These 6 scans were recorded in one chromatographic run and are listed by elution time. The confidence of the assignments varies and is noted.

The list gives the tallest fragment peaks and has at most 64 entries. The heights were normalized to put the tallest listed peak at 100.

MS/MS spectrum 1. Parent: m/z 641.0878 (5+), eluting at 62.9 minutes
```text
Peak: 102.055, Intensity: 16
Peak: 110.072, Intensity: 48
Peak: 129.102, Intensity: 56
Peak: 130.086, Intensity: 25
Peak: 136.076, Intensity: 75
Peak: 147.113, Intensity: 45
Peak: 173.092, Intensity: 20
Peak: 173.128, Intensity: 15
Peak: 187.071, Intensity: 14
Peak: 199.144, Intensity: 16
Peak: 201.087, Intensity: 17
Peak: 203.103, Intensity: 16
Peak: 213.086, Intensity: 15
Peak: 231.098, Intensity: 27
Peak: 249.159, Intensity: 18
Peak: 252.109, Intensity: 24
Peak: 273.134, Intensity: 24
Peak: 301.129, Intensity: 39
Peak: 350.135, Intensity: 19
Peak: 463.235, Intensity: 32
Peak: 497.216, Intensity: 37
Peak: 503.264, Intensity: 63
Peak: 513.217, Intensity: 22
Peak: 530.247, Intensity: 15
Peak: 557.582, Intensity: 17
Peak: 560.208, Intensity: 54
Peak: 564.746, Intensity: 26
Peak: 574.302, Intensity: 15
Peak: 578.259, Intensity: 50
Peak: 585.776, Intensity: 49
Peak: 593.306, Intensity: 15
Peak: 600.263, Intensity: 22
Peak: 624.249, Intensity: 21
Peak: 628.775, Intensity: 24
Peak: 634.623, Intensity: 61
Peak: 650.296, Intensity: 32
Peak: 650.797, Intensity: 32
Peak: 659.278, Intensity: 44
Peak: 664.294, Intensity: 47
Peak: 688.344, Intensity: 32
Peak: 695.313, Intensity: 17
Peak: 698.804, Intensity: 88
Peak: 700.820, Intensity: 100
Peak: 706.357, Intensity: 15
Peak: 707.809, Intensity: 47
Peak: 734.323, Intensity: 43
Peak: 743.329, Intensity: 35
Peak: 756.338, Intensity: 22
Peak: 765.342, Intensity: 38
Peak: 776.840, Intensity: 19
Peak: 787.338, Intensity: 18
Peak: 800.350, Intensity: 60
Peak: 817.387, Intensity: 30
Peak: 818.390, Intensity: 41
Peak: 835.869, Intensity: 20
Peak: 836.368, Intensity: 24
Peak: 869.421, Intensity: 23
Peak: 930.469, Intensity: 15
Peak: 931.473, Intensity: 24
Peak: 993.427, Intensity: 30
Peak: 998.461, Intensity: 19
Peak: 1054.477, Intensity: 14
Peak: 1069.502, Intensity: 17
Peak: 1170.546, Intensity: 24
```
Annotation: y1 +K 147.11, y22^3 756.34, b2 +HY 301.13, b5 +DSG 560.21, b6 +V 659.28, b7 +Q 787.34, b10^2 +FGH 564.75, b11^2 +A 600.26, b12^2 +G 628.78, b13^2 +A 664.29, b14^2 +S 707.81, b15^2 +A 743.33, b16^2 +N 800.35, b17^2 +A 835.87, b17^3 557.58, y1-18 129.10, y1-17 130.09, b14-18^2 698.80, b15-18^2 734.32, a2 273.13, internal TA 173.09, internal AE 201.09, internal ET-28 203.10, internal ET-18 213.09, internal ET 231.10, E immonium 102.06, H immonium 110.07, Y immonium 136.08, b17^2+i 836.37
Top candidate: HYDSGVQFGHAGASANAESETAEYKNNAM[+15.9949]K isolated at M+1
Confidence: highly likely, 90%
Formula: C134H198N40O50S | Matched intensity: 50% | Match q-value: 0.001

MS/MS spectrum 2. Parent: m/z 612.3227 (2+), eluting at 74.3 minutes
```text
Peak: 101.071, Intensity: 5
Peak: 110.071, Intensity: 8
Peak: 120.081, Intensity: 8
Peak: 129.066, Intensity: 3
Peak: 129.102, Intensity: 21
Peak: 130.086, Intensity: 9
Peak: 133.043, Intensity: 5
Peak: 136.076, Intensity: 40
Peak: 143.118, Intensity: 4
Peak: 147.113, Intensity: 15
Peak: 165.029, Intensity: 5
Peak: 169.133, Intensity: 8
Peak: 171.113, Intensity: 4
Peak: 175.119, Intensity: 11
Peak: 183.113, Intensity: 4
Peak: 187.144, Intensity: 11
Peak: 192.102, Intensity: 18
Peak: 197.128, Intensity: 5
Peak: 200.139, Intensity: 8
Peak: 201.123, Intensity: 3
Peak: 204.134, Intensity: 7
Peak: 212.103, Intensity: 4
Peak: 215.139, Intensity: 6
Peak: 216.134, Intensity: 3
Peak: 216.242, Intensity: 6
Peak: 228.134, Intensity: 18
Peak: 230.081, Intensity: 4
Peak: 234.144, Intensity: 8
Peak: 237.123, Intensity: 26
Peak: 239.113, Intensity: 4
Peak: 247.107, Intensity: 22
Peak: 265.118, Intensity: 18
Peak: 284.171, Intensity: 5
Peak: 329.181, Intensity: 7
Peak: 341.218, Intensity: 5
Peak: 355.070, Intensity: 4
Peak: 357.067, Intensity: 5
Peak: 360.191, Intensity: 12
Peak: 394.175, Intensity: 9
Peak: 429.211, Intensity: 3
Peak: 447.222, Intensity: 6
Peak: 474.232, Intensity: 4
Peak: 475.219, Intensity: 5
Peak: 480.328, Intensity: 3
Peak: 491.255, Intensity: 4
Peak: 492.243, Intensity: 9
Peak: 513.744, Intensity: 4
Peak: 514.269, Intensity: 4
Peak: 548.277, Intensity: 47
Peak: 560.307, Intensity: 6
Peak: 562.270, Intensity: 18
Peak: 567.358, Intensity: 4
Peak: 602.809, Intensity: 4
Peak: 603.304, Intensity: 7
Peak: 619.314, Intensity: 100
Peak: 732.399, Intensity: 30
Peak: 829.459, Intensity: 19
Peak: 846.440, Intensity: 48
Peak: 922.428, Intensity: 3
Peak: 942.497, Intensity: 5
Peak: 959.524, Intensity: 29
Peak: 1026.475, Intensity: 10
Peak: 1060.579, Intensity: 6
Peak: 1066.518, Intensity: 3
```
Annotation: y1 +K 147.11, y2 +S 234.14, y3 +C[+57.0215] 394.18, y9 1066.52, b4 480.33, b5 +S 567.36, b7 +FD 829.46, y1-18 129.10, y1-17 130.09, y2-18 216.13, precursor-18^2 602.81, precursor-17^2 603.30, F immonium 120.08, C(cam) immonium 133.04
Top candidate: RPILSFDC[+57.0215]SK isolated at M+1
Confidence: more likely than not, 80%

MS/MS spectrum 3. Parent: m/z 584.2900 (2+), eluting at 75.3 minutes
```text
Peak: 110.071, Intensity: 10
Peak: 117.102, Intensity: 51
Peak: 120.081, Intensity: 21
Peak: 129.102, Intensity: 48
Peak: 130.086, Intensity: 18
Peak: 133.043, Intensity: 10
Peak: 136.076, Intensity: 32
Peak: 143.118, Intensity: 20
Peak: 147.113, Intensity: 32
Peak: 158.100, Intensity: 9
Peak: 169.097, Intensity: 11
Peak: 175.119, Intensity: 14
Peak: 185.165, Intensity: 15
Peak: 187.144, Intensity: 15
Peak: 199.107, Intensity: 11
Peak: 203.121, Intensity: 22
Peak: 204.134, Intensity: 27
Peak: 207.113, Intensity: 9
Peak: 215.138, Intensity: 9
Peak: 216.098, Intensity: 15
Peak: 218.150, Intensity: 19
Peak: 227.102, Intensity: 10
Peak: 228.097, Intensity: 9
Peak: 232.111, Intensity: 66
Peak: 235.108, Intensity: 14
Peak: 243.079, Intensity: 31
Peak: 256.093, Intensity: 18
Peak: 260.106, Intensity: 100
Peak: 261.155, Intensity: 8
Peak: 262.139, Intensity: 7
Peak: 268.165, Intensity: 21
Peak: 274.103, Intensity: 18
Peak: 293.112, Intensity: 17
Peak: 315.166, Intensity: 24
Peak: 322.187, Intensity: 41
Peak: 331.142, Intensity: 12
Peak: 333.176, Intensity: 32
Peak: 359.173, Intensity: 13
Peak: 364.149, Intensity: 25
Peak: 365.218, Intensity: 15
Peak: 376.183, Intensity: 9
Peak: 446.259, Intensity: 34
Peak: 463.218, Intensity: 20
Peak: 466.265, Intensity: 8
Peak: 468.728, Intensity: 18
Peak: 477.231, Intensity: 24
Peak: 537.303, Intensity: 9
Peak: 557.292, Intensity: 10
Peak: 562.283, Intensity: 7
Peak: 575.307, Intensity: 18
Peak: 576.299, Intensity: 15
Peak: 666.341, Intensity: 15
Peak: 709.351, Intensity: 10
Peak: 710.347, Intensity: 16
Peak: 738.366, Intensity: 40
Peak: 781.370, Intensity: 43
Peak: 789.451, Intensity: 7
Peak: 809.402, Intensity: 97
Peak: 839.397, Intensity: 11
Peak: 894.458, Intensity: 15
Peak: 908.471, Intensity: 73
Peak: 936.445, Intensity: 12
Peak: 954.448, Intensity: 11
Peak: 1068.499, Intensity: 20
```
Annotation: no assignments
Top candidate: unidentified

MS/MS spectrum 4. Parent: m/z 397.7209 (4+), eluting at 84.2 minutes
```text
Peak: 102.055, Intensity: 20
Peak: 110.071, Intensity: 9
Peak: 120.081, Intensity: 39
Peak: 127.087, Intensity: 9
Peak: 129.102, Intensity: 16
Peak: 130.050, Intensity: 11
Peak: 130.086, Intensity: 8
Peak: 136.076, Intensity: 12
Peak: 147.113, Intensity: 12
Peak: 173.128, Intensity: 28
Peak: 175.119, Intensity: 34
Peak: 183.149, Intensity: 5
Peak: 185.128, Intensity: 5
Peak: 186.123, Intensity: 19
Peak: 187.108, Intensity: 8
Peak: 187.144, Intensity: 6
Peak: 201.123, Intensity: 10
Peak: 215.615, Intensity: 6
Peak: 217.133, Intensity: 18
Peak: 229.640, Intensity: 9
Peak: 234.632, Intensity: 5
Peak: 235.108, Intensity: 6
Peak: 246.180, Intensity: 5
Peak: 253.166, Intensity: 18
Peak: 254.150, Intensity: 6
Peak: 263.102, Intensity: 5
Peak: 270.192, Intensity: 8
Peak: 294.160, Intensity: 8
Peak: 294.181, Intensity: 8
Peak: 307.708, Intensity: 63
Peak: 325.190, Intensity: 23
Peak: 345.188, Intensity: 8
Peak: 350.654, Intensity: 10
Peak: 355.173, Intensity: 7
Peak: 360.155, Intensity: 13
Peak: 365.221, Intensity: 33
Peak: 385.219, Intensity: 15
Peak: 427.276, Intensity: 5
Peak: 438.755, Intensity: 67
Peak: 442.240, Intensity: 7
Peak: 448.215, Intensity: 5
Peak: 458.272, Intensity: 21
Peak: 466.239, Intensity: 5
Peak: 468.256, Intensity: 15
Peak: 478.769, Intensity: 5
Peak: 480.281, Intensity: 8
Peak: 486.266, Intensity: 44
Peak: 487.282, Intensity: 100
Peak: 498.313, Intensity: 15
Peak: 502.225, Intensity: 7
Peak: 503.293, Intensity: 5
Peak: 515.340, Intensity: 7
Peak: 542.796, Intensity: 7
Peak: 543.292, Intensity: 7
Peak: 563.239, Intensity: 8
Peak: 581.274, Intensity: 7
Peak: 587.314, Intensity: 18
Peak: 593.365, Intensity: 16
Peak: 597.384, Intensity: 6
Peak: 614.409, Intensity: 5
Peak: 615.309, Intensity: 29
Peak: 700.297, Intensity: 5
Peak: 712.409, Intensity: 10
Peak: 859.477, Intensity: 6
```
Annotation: y1 +R 175.12, y4 +ALR 515.34, y5 +V 614.41, y5^2 307.71, y6^2 +D 365.22, y7^2 +F 438.76, y8^2 +P 487.28, y8^3 325.19, b2 +VR[+14.0157] 270.19, b3 +D 385.22, b4 +T 486.27, b5 +E 615.31, y3-17 427.28, y4-17 498.31, y5-17 597.38, y6-17 712.41, y7-17 859.48, y8-17^2 478.77, y9-18^2 542.80, y9-17^2 543.29, b2-17 253.17, b2-17^2 127.09, b4-18 468.26, b4-18^2 234.63, a4 458.27, a5 587.31, internal AL 185.13, internal FD-28 235.11, internal FD 263.10, internal PFD 360.16, E immonium 102.06, F immonium 120.08
Top candidate: VR[+14.0157]DTEPFDVALRR
Confidence: highly likely, 85%
Formula: C69H114N22O21 | Error: +1.0 ppm | Matched intensity: 69% | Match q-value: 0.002

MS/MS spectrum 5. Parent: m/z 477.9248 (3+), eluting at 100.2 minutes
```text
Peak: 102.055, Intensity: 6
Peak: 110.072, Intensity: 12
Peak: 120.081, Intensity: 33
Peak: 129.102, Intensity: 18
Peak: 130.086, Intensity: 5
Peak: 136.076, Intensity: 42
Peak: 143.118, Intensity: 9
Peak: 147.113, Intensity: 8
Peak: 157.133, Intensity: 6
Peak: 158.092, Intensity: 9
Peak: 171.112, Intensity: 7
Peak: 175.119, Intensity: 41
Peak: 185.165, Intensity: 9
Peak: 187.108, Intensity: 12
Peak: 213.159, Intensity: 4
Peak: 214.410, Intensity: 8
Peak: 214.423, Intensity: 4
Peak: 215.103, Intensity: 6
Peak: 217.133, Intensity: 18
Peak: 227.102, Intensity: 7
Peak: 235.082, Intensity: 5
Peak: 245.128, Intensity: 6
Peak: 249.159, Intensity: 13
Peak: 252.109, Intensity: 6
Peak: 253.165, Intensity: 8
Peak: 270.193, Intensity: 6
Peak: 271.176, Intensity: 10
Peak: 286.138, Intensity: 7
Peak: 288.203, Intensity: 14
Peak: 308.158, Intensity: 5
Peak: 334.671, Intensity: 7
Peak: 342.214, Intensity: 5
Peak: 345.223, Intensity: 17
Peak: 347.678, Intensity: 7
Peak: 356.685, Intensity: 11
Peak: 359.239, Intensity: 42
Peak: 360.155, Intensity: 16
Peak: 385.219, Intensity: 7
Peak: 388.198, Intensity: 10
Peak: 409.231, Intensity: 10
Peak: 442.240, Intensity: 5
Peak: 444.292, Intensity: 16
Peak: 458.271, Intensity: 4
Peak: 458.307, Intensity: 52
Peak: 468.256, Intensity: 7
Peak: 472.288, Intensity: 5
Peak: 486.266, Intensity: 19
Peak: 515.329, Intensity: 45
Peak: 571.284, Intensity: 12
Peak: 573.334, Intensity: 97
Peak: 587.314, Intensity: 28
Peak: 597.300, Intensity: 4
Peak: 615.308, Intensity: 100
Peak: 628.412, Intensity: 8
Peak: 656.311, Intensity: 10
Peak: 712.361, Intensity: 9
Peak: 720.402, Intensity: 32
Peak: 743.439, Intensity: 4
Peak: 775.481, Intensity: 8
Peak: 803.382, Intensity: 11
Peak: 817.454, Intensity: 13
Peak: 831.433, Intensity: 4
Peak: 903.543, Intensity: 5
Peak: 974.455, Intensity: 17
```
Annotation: y1 +R 175.12, y2 +L 288.20, y3 +A 359.24, y4 +V 458.31, y5 +D 573.33, y6 +F 720.40, y7 +P 817.45, y7^2 409.23, y10^3 +DTE 388.20, b2 +VR[+14.0157] 270.19, b3 +D 385.22, b4 +T 486.27, b5 +E 615.31, b5^2 308.16, b6 +P 712.36, b6^2 356.69, b8 +FD 974.46, y1-17 158.09, y2-17 271.18, y3-17 342.21, b2-17 253.17, b4-18 468.26, b5-18 597.30, b6-18^2 347.68, a4 458.27, a5 587.31, internal VA-28 143.12, internal VA 171.11, internal DV-28 187.11, internal DV 215.10, internal PF-28 217.13, internal EP 227.10, internal PF 245.13, internal DVA 286.14, internal PFD 360.16, E immonium 102.06, F immonium 120.08
Top candidate: VR[+14.0157]DTEPFDVALR
Confidence: highly likely, 85%
Alternatives: VRD[+14.0157]TEPFDVALR, less likely, 5%
Positional isomers that this scan does not fully resolve.
Formula: C63H102N18O20 | Error: +0.6 ppm | Matched intensity: 70% | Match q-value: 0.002

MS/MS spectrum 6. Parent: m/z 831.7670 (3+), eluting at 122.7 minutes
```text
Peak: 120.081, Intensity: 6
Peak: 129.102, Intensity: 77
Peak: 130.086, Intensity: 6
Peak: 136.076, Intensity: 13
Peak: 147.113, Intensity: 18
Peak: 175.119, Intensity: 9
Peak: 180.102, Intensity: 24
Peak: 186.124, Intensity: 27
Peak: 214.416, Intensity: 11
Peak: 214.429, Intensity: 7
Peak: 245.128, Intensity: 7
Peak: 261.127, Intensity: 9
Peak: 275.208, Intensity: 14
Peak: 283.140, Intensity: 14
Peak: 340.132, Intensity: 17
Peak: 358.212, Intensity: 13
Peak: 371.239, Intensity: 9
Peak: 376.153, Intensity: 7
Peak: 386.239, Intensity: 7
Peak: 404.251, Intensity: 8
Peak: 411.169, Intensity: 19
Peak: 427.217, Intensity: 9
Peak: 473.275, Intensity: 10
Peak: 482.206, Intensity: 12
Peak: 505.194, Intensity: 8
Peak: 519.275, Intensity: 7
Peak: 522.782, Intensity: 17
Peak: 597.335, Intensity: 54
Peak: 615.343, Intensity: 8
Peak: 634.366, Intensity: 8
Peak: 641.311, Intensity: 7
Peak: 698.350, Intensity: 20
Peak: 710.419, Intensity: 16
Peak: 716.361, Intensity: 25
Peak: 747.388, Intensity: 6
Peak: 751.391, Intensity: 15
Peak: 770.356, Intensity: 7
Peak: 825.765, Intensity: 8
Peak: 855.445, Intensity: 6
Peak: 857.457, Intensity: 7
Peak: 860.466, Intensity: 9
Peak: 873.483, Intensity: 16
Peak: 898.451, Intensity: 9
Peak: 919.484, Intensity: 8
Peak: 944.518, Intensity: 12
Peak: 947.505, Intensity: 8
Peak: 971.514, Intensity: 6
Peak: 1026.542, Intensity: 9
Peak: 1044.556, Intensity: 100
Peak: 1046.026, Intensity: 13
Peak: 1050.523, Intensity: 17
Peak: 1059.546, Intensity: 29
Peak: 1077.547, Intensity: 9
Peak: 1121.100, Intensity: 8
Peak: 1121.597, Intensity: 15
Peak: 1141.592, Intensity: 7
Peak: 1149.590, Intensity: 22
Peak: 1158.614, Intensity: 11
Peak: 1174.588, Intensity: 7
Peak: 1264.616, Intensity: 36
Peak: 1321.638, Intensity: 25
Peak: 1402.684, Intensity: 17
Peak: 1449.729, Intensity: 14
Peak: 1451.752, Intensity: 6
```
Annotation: y1 +K 147.11, y2 +K 275.21, y3 +E 404.25, y4 +D 519.28, y6 +EV 747.39, y7 +L 860.47, y8 +S 947.51, y9 +P 1044.56, y9^2 522.78, y11^2 +GK 615.34, b3 +C[+39.9949]PV 340.13, b4 +A 411.17, b5 +A 482.21, b7 +IR 751.39, b9 +PA 919.48, b10 +M 1050.52, b11 +V 1149.59, b12 +D 1264.62, b13 +G 1321.64, b14 +K 1449.73, y1-18 129.10, y1-17 130.09, y3-18 386.24, y9-18 1026.54, b14-18^2 716.36, a11 1121.60, precursor-18^3 825.77, internal GK 186.12, internal PSLE 427.22, internal PSLEVD 641.31
Top candidate: C[+39.9949]PVAAIRPAMVDGKPSLEVDEKK
Confidence: more likely than not, 70%

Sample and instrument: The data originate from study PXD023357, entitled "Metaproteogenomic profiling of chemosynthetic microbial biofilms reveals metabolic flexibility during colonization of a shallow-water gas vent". Sample details: organism: microbial mat metagenome (Epsilon- and Gammaproteobacteria); material: filamentous microbial biofilm; setting: shallow-water marine gas vent, about 3 m depth; extract: total protein, Laemmli buffer and urea, in-gel trypsin digest; method: label-free nanoLC-MS/MS, C18, Q Exactive HF, data-dependent acquisition. Proteolysis: trypsin.